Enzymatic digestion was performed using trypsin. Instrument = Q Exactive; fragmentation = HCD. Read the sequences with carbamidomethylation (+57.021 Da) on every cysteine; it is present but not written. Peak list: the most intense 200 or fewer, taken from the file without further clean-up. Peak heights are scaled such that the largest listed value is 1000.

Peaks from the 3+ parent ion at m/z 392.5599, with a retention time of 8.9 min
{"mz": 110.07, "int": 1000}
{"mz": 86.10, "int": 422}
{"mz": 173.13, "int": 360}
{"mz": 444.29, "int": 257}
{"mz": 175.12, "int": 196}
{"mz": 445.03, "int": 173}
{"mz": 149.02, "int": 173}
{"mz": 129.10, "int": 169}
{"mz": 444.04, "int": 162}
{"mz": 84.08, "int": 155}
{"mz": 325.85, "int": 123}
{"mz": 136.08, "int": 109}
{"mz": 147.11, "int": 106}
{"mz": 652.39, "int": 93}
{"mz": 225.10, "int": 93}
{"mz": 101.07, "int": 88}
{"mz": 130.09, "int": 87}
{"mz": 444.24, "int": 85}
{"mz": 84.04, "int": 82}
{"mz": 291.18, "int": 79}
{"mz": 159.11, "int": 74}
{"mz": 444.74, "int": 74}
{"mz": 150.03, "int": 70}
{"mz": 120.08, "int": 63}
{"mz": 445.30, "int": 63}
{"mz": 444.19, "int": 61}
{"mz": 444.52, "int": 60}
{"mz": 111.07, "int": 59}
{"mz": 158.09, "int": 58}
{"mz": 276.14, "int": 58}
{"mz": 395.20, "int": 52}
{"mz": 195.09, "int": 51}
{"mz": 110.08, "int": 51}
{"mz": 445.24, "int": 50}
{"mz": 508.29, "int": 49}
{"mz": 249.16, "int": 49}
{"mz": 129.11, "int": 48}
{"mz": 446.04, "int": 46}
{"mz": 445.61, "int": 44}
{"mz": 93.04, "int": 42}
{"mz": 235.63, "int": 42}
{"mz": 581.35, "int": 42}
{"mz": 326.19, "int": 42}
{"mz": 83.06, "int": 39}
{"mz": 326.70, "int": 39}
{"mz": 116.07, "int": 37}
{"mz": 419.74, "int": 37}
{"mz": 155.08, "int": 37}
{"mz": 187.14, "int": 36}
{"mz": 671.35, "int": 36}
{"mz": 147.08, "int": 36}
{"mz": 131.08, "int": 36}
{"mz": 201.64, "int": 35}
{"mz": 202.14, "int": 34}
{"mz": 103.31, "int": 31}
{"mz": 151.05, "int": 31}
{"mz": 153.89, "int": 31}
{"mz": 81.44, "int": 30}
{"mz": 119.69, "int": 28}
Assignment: TVHSVAHGVIR
Match confidence: confident
Modifications: none
Monoisotopic mass: 1174.6571 Da
Mass error: +0.7 ppm
Bond coverage: 7 of 10
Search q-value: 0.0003
Neutral mass: 1174.658 Da
Peaks accounted for: y1 at 175.12; y4 at 444.29; y5 at 581.35; y5(2+) at 291.18; y6 at 652.39; y6(2+) at 326.70; y9(3+) at 325.85; b8(2+) at 395.20; b9(2+) at 444.74; y1-NH3 at 158.09; a2 at 173.13; int HG at 195.09; int HS at 225.10; imm. L/I at 86.10; imm. H at 110.07; imm. H+i at 111.07; y9(3+)+i at 326.19; b9(2+)+i at 445.24